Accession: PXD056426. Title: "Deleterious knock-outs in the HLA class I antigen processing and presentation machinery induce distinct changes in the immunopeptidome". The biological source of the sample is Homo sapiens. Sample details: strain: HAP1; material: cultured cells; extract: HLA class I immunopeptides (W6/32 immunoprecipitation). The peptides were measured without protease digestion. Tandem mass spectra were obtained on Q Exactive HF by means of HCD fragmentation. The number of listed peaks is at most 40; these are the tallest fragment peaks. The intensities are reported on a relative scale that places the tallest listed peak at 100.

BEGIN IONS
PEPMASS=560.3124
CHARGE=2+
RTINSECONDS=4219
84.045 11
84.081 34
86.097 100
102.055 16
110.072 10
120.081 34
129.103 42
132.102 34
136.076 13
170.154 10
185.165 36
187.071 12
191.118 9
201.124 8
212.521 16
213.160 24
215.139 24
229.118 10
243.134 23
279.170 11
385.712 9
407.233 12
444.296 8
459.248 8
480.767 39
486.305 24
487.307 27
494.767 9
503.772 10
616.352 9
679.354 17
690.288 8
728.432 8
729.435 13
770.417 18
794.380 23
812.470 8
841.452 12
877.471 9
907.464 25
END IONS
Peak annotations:
* 84.05 = E-18 immonium
* 84.08 = K-17 immonium
* 86.10 = L/I immonium
* 102.06 = E immonium
* 120.08 = F immonium
* 132.10 = y1
* 279.17 = y2
* 385.71 = b6(2+)
* 494.77 = b8(2+)
* 770.42 = b6
* 841.45 = b7
Call: REQKLDAFL - fairly high, 90%
Mods: none; Elemental formula: C50H82N14O15; Error: +1.6 ppm; Bonds covered: 3 of 8; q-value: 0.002; Stretches of unproven order: R1-D6